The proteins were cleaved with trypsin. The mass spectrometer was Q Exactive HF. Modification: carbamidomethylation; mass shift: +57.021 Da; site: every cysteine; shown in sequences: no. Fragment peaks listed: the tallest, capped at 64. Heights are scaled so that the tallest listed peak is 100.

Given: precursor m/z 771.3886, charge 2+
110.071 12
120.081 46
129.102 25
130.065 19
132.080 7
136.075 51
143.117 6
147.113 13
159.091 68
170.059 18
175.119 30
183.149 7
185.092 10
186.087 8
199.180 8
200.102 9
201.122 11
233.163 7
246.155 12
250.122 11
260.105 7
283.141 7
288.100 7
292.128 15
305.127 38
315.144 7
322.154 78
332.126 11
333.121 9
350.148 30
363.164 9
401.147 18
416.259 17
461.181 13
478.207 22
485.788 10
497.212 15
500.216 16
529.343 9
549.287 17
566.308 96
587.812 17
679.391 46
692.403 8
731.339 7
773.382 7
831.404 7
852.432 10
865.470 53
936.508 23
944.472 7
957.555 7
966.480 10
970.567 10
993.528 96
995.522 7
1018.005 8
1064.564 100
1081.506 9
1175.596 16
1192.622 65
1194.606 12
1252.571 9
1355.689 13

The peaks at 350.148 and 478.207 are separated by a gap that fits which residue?
The residue matching the gap of 128.059 is glutamine (Q), residue mass 128.059.

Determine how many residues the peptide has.
12 residues.

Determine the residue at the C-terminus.
Arginine (R)

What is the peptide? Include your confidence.
1. WYQAGAWLPFFR [secure, 99%]

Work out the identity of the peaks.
[(120.081, "immonium F"), (136.075, "immonium Y"), (159.091, "immonium W"), (175.119, "y1"), (200.102, "internal-QA"), (292.128, "internal-YQ"), (315.144, "internal-GAW"), (322.154, "a2"), (350.148, "b2"), (363.164, "internal-YQA"), (461.181, "b3-NH3"), (478.207, "b3"), (566.308, "y4"), (679.391, "y5"), (865.470, "y6"), (936.508, "y7"), (993.528, "y8"), (1064.564, "y9"), (1175.596, "y10-NH3"), (1192.622, "y10"), (1355.689, "y11")]

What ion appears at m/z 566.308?
m/z 566.308 is labelled y4, which refers to the last 4 residues (PFFR), charge 1+.

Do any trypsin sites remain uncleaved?
None.

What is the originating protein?
Glucosidase II subunit alpha (A0A7M6URH4), residues 645 to 656.